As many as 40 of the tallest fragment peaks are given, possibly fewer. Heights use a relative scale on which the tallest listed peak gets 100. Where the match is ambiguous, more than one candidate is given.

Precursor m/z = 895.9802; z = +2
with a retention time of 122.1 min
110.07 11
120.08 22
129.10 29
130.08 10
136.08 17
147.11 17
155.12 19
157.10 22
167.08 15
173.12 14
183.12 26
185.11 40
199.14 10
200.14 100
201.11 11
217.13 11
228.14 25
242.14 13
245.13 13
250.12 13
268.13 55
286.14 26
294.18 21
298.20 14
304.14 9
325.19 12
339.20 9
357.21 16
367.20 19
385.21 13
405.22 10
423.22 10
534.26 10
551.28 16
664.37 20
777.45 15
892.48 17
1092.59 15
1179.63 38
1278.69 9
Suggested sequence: NLPSTVSSLDILQEFK
Match confidence: 0.99
Molecular formula: C80H131N19O27 | Mass error: -0.2 ppm | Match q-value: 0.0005 | Precursor neutral mass: 1789.946 Da
Annotation:
F immonium: 120.08
y1-H2O: 129.10
a2: 200.14
b2: 228.14
internal PST-H2O: 268.13
internal PST: 286.14
y2: 294.18
b3: 325.19
internal PSTV: 385.21
y3-H2O: 405.22
y3: 423.22
y4-NH3: 534.26
y4: 551.28
y5: 664.37
y6: 777.45
y7: 892.48
y9: 1092.59
y10: 1179.63
y11: 1278.69

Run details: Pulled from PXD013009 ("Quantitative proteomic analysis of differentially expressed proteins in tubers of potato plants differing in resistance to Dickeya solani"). organism=Solanum tuberosum. Enzymatic digestion was performed using trypsin. For these measurements the instrument was Q Exactive.